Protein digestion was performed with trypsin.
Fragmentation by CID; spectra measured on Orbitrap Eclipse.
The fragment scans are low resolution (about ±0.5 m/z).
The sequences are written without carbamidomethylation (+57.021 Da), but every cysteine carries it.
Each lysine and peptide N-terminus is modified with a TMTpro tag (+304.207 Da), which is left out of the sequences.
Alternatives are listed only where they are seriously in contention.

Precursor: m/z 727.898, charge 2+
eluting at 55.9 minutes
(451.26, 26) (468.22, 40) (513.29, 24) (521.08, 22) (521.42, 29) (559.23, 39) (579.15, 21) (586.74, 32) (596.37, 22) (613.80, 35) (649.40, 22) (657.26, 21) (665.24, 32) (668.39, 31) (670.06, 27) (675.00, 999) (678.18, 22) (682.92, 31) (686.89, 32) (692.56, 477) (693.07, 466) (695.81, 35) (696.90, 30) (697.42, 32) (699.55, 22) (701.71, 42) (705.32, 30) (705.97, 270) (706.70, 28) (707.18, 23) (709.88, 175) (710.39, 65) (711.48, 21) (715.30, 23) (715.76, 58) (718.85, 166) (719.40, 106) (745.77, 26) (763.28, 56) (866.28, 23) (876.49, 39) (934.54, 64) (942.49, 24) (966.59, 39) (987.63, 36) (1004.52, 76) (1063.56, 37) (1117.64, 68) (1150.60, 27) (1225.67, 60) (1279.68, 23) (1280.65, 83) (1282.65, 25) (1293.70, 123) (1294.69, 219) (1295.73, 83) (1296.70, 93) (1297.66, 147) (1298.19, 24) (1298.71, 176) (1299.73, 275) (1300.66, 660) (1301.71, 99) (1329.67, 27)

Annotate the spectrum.
451.26 y3 +LYR
692.56 y5 +LQ
934.54 y7 +QN
1063.56 y8 +E
521.42 b2 +SE
649.40 b3 +Q
876.49 b5 +NL
1004.52 b6 +Q
1117.64 b7 +L
1280.65 b8 +Y
718.85 p-H2O²⁺

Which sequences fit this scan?
SEQNLQLYR
Reliability: confident, 99%

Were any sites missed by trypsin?
The peptide contains none.

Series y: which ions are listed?
y3, y5, y7 and y8.

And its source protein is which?
N-acetyltransferase domain-containing protein (KY5_1350c, A0A291Q4D2), residues 125 to 133.